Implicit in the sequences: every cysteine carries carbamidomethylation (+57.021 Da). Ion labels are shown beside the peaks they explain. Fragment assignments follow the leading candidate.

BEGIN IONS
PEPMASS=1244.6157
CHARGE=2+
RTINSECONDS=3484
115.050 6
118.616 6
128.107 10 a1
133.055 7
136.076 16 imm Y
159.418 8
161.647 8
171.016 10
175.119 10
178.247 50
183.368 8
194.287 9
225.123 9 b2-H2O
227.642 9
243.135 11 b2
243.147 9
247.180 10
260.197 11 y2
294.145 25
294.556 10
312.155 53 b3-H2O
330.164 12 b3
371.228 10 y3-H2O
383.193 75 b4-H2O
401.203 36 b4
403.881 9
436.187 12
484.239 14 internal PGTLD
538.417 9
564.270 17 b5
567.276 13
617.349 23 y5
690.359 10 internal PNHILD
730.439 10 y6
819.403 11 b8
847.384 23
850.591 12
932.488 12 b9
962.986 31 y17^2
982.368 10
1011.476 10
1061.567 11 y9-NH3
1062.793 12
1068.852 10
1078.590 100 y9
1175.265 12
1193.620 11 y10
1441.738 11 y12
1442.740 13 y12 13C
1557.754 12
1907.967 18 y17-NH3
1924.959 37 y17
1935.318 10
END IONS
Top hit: (ac)-ISSAYPGTLDTFDPNHILDEIK
P(correct): 90%
Close rivals: none found
Precursor error: -0.0 ppm
Bond coverage: 12 of 21
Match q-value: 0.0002

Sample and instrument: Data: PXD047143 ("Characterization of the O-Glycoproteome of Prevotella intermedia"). The sample material stems from Prevotella intermedia ATCC 25611 = DSM 20706. Sample details: strain: ATCC 25611. Protein digestion was performed with trypsin. What were the spectra measured on? Orbitrap Fusion Lumos.